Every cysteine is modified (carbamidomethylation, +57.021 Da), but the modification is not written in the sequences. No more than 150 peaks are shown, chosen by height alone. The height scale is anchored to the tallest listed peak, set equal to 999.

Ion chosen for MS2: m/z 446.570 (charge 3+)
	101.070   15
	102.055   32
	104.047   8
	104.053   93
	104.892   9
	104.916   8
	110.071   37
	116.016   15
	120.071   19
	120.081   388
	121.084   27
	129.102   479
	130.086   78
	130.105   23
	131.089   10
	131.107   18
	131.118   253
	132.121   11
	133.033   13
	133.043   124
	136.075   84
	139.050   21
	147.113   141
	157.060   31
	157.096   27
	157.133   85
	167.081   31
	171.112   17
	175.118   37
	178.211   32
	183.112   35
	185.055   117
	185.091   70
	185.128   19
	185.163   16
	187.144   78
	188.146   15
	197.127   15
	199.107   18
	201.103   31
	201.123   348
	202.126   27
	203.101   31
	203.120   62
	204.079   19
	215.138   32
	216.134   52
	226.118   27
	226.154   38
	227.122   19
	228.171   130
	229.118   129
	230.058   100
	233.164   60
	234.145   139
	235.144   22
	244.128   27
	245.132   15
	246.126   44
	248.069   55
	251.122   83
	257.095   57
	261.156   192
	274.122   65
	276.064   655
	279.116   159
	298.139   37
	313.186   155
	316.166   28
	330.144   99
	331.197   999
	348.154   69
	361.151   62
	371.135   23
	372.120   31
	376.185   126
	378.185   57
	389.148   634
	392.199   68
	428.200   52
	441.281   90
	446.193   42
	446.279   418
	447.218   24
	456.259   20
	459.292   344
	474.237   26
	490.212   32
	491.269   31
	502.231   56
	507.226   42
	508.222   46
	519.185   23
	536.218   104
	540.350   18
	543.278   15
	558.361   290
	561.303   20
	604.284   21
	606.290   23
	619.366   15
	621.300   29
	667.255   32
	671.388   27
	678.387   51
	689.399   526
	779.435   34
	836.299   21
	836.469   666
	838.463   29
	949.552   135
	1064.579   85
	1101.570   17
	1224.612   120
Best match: LCDLFMVKPSK - firm, 99%
Modified residues: only the fixed ones; Elemental formula: C60H100N14O16S2; Theoretical neutral mass: 1336.6883 Da; Explained intensity: 73%; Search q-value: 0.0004; Precursor neutral mass: 1336.688 Da
Ions assigned: y(3) at 331.20; y(7) at 836.47; internal CD at 276.06; b(3) at 389.15; y(6) at 689.40; y(1)-H2O at 129.10; imm(F) at 120.08; internal DL-CO at 201.12; y(4) at 459.29; y(5) at 558.36; internal FM at 279.12; y(3)-H2O at 313.19; y(1) at 147.11; y(2) at 234.15; y(8) at 949.55; internal VK at 228.17; internal DL at 229.12; internal DLF at 376.19; imm(C(cam)) at 133.04; y(10) at 1224.61; internal CDLF at 536.22; imm(M) at 104.05; y(4)-H2O at 441.28; y(9) at 1064.58; internal FM-CO at 251.12; y(1)-NH3 at 130.09; internal PS at 185.09; internal LFM at 392.20; b(2) at 274.12; a(3) at 361.15; internal FMV at 378.19; b(4) at 502.23; internal CD-CO at 248.07; y(2)-H2O at 216.13; a(2) at 246.13; internal DLFM at 507.23; internal KP at 226.15; internal LFMV at 491.27; internal PS-H2O at 167.08; y(3)-H2O++ at 157.10; y(6)-H2O at 671.39; imm(F) M+1 at 121.08; internal DL-CO M+1 at 202.13; a(4) at 474.24; b(3)-H2O at 371.14; y(1)-H2O M+1 at 130.11; y(5)-H2O at 540.35; y(1)-NH3 M+1 at 131.09

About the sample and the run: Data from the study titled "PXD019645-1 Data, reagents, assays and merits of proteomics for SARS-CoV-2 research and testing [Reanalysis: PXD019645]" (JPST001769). Enzyme used for proteolysis: trypsin. Analysis was carried out on Orbitrap Fusion Lumos.